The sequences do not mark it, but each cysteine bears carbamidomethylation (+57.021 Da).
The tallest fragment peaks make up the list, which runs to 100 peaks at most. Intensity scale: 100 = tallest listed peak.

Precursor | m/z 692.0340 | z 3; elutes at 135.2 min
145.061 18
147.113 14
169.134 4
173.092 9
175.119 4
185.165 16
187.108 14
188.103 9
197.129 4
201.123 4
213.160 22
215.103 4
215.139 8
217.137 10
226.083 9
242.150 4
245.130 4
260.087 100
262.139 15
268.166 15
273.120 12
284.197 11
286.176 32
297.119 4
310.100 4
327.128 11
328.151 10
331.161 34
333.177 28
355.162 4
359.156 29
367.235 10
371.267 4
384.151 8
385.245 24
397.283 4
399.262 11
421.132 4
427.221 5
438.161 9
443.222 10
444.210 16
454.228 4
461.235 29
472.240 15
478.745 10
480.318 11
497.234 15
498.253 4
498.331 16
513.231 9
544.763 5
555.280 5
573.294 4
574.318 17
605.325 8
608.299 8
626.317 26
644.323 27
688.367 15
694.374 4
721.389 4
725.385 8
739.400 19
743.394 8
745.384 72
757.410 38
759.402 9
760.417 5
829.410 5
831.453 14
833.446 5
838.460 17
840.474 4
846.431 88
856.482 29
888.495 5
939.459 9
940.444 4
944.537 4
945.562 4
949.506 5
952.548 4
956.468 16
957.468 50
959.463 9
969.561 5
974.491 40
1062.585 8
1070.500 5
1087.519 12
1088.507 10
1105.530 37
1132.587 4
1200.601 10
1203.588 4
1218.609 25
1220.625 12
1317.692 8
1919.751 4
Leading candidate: SGDVLTALVLMQTGNIQADK
Estimated probability: 0.99
Intensity explained: 77%
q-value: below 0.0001
Organism: Bdellovibrio bacteriovorus
Measured neutral mass: 2073.080 Da
Fragment matches: 145.061 b2; 147.113 y1; 173.092 internal TA; 185.165 internal VL-CO; 187.108 internal DV-CO; 197.129 internal LT-H2O; 213.160 internal VL; 215.103 internal DV; 215.139 internal LT; 217.137 internal LM-CO; 242.150 internal IQ; 245.130 internal LM; 260.087 b3; 262.139 y2; 268.166 internal LTA-H2O; 273.120 internal TGN; 284.197 internal ALV; 286.176 internal LTA; 331.161 a4; 333.177 y3; 359.156 b4; 385.245 internal VLTA; 397.283 internal ALVL; 399.262 internal LTAL; 443.222 y4-H2O; 444.210 y4-NH3; 454.228 b5-H2O; 461.235 y4; 472.240 b5; 478.745 y9-H2O++; 555.280 b6-H2O; 573.294 b6; 574.318 y5; 626.317 b7-H2O; 644.323 b7; 688.367 y6; 739.400 b8-H2O; 745.384 y7; 757.410 b8; 829.410 y8-NH3; 838.460 b9-H2O; 846.431 y8; 856.482 b9; 957.468 y9-NH3; 969.561 b10; 974.491 y9; 1087.519 y10-H2O; 1088.507 y10-NH3; 1105.530 y10; 1200.601 y11-H2O; 1218.609 y11; 1317.692 y12

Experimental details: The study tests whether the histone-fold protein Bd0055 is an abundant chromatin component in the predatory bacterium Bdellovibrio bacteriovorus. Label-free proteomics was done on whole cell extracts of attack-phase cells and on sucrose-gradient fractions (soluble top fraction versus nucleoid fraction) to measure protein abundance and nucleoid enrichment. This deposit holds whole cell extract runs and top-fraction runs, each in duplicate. Sample conditions: organism: Bdellovibrio bacteriovorus; material: cells; extract: whole cell extract; method: Q Exactive, HCD, 120 min gradient. The peptides result from digestion with trypsin. Which fragmentation method? HCD.